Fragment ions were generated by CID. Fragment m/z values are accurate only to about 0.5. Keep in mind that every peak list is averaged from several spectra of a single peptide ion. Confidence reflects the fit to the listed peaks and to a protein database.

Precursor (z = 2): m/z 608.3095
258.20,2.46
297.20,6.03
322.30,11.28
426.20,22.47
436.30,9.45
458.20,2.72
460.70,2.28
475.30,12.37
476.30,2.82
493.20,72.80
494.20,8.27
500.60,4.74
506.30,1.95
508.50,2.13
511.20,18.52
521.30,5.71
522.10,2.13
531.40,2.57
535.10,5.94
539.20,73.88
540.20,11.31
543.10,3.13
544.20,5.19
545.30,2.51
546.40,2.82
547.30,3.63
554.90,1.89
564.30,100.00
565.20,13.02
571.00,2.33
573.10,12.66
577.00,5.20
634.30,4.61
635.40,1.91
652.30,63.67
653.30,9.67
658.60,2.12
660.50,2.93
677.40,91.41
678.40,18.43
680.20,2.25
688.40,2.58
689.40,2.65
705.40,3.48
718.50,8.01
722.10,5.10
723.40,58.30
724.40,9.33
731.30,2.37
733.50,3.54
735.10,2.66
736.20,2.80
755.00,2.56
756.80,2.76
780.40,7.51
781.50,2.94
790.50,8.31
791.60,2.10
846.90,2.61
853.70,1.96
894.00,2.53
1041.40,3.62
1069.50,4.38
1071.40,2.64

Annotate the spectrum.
{"y2+ +FR": 322.30, "y3+ +N": 436.30, "y4+ +G": 493.20, "y5+ +A": 564.30, "y6+ +I": 677.40, "y7+ +I": 790.50, "b3+ +Q(-17.03)GQ": 297.20, "b4+ +E": 426.20, "b5+ +I": 539.20, "b6+ +I": 652.30, "b7+ +A": 723.40, "b8+ +G": 780.40, "y4-H2O+": 475.30, "y5-NH3+": 547.30, "b5-H2O+": 521.30, "b6-H2O+": 634.30, "b7-H2O+": 705.40, "a5+": 511.20, "y4+ isotope": 494.20, "b5+ isotope": 540.20, "y5+ isotope": 565.20, "b6+ isotope": 653.30, "y6+ isotope": 678.40, "b7+ isotope": 724.40, "b8+ isotope": 781.50, "y7+ isotope": 791.60}

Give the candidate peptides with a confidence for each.
  Q(-17.03)GQEIIAGNFR, 99%

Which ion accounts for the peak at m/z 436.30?
The ion at m/z 436.30 is y3+, corresponding to the last 3 residues (NFR), charge 1+.

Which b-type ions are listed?
b3, b4, b5, b6, b7 and b8.

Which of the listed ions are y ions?
y2, y3, y4, y5, y6 and y7.

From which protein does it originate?
Glutamine transport system permease protein GlnP (glnP, P0AEQ6), residues 176 to 186.